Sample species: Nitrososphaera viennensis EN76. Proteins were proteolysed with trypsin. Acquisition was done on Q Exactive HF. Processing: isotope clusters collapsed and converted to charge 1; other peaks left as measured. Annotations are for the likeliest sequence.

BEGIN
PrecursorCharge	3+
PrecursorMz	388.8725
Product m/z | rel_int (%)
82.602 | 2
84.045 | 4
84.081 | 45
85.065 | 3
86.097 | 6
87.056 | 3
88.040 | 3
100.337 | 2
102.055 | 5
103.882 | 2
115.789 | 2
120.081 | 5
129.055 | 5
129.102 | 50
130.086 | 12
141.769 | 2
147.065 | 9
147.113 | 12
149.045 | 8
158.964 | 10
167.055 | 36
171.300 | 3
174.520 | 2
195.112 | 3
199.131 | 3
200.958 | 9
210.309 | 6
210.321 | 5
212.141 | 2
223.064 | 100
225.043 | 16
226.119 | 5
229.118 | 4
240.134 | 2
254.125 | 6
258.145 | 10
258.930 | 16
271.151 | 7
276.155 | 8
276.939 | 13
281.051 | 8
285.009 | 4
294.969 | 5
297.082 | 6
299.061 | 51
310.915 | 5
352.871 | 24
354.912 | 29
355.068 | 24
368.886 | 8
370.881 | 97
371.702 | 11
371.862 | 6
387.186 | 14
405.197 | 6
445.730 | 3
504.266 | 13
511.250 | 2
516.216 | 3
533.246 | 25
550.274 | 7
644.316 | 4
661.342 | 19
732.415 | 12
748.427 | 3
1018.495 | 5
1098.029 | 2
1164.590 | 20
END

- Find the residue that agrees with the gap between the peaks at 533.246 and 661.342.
  The peaks are 128.096 apart, matching lysine (K) with residue mass 128.095.

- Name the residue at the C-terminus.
  K = lysine.

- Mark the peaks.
  y_1 +K (147.11), y_2 +E (276.16), y_3 +E (405.20), y_4 +V (504.27), b_2 +NR (271.15), b_4 +FD (533.25), b_5 +K (661.34), b_8 +VEE (1018.50), y_1-18 (129.10), y_1-17 (130.09), y_2-18 (258.15), y_3-18 (387.19), b_2-17 (254.13), b_4-17 (516.22), b_5-17 (644.32), b_6-18^2 (371.70), a_1 (87.06), immonium E-18 (84.05), immonium K-17 (84.08), immonium D (88.04), immonium E (102.06), immonium F (120.08)

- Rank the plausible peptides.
  NRFDKVEEK (prob. 99%)

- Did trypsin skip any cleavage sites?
  Missed cleavage count: 2; located after R2 and K5.

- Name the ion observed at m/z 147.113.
  The peak at m/z 147.113 is the ion y_1, which here means the last residue (K), charge 1+.

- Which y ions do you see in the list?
  y1, y2, y3 and y4.

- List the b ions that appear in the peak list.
  b2, b4, b5 and b8.